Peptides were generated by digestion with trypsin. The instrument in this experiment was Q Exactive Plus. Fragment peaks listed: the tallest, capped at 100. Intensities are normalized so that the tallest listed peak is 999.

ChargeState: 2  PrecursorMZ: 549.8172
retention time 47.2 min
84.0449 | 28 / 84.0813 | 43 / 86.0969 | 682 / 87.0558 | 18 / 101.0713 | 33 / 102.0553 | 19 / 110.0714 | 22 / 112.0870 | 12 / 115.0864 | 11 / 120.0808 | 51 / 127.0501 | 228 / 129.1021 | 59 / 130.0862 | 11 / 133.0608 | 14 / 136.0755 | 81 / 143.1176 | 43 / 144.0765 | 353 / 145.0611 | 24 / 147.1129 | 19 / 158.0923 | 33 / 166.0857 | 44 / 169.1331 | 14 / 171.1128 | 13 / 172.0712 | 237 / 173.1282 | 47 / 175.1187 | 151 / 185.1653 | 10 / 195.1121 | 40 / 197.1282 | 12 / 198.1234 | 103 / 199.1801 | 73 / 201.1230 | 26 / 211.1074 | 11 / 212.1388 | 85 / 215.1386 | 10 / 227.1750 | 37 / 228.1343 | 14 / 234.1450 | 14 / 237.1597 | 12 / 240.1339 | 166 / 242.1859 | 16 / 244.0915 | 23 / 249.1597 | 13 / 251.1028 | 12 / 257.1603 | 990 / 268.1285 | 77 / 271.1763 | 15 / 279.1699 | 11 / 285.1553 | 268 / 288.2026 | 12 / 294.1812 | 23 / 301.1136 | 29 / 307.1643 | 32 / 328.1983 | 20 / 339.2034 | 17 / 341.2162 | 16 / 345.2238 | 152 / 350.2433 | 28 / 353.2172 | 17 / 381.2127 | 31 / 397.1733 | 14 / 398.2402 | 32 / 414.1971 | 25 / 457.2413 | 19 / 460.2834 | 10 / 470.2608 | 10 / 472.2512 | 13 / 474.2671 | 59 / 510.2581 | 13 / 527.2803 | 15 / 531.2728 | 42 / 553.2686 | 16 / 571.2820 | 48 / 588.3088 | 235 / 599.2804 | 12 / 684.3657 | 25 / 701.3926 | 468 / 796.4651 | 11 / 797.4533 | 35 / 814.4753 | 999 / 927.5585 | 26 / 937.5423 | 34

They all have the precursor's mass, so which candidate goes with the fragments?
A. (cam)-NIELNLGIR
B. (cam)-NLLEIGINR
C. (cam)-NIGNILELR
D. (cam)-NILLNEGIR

(cam)-NILLNEGIR, candidate D.

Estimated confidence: 0.85
Labelled peaks:
814.4753: y7
257.1603: a2
86.0969: imm(L/I)
701.3926: y6
144.0765: a1
285.1553: b2
172.0712: b1
588.3088: y5
345.2238: y3
175.1187: y1
268.1285: b2-NH3
199.1801: int IL-CO
474.2671: y4
571.2820: y5-NH3
143.1176: int GI-CO
227.1750: int IL
797.4533: y7-NH3
158.0923: y1-NH3
398.2402: b3
381.2127: b3-NH3
301.1136: int NEG
84.0449: imm(E-H2O)
927.5585: y8
414.1971: int LNEG
684.3657: y6-NH3
244.0915: int NE
328.1983: y3-NH3
102.0553: imm(E)
457.2413: y4-NH3
87.0558: imm(N)
341.2162: int LLN
271.1763: y2-NH3
228.1343: int LN
171.1128: int GI
112.0870: imm(R-NH3)
288.2026: y2
796.4651: y7-H2O
470.2608: int LLNE